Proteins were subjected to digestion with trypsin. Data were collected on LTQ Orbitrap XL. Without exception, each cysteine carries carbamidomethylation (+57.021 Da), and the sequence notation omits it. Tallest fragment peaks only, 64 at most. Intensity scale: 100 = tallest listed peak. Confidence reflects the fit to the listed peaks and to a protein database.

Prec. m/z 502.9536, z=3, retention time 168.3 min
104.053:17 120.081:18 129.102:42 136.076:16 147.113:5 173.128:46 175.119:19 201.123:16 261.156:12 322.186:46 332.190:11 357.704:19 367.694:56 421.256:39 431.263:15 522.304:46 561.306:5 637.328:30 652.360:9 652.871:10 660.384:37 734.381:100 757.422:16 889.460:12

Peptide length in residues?
It contains 14 residues.

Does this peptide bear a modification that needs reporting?
No modifications to list.

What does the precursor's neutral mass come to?
M = (m/z − 1.00728) × 3 = 1505.839 Da.

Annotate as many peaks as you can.
| m/z | ion |
|---|---|
| 734.381 | y6 |
| 367.694 | y6++ |
| 322.186 | b3 |
| 522.304 | y4 |
| 173.128 | internal-SI-CO |
| 421.256 | b4 |
| 660.384 | b7 |
| 637.328 | y5 |
| 175.119 | y1 |
| 120.081 | F immonium |
| 201.123 | internal-SI |

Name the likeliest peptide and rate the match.
AHLVPAALPDSIFR [99%]